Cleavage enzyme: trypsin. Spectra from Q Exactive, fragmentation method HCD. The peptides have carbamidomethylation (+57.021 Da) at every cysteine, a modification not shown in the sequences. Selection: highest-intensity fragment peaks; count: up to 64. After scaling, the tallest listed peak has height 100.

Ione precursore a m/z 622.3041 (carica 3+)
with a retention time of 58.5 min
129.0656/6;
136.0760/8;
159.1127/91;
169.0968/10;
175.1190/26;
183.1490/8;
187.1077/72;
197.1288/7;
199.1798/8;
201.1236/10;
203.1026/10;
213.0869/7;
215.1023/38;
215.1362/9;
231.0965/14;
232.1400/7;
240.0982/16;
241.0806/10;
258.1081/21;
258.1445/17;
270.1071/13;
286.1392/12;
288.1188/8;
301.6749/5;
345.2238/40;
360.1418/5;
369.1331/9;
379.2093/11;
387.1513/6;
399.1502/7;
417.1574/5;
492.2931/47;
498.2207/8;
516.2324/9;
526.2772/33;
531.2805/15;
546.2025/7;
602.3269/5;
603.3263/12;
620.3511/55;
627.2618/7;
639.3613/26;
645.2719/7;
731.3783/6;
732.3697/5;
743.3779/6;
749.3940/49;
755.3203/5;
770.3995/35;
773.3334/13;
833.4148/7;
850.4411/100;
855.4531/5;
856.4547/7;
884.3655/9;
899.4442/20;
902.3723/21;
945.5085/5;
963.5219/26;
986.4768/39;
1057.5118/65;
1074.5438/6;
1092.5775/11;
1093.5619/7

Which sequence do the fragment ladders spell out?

Precursor m/z 622.3041 at 3+ works out to 1863.890 Da neutral mass.

y series, read from the C-terminus, beginning at water plus a proton (19.018):
y1 175.1190: +156.1012 = R
y3 345.2238: +170.1048 = possibly A + V, or G + L/I
y4 492.2931: +147.0693 = F
y5 620.3511: +128.0580 = Q
y6 749.3940: +129.0429 = E
y7 850.4411: +101.0471 = T
y8 963.5219: +113.0808 = L/I
y9 1092.5775: +129.0556 = E
From the last y ion up to MH+: 772.32 = a gap, not read here

b ions in order from the N-terminus, measured from a proton (1.007):
b2 215.1023: +214.0950 = possibly D + V
b3 286.1392: +71.0369 = A
b5 516.2324: +230.0932 = possibly E + T, or M + V
b6 645.2719: +129.0395 = E
b7 773.3334: +128.0615 = Q
b8 902.3723: +129.0389 = E

So far the sequence reads <gap 214.0950>A<gap 230.0932>EQELTEQF<gap 170.1048>R, with masses in place of the unread parts. L is written for L/I.

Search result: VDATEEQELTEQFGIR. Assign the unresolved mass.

214.0950 = VD (calculated 214.095)
230.0932 = TE (calculated 230.090)
170.1048 = GI (calculated 170.106)
Its calculated mass is 1863.885 Da, and the precursor gives 1863.890.

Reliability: near certain
Peak assignments: {"175.1190": "y1+", "345.2238": "y3+", "492.2931": "y4+", "620.3511": "y5+", "749.3940": "y6+", "850.4411": "y7+", "963.5219": "y8+", "1092.5775": "y9+", "215.1023": "b2+", "286.1392": "b3+", "516.2324": "b5+", "645.2719": "b6+", "773.3334": "b7+", "902.3723": "b8+", "603.3263": "y5-NH3+", "731.3783": "y6-H2O+", "732.3697": "y6-NH3+", "833.4148": "y7-NH3+", "945.5085": "y8-H2O+", "498.2207": "b5-H2O+", "627.2618": "b6-H2O+", "755.3203": "b7-H2O+", "884.3655": "b8-H2O+", "187.1077": "a2+", "258.1445": "a3+", "203.1026": "int(TE-CO)", "213.0869": "int(TE-H2O)", "231.0965": "int(TE)", "240.0982": "int(EQ-H2O)", "258.1081": "int(EQ)", "270.1071": "int(DAT-H2O)", "288.1188": "int(DAT)", "360.1418": "int(TEE)", "387.1513": "int(EEQ)"}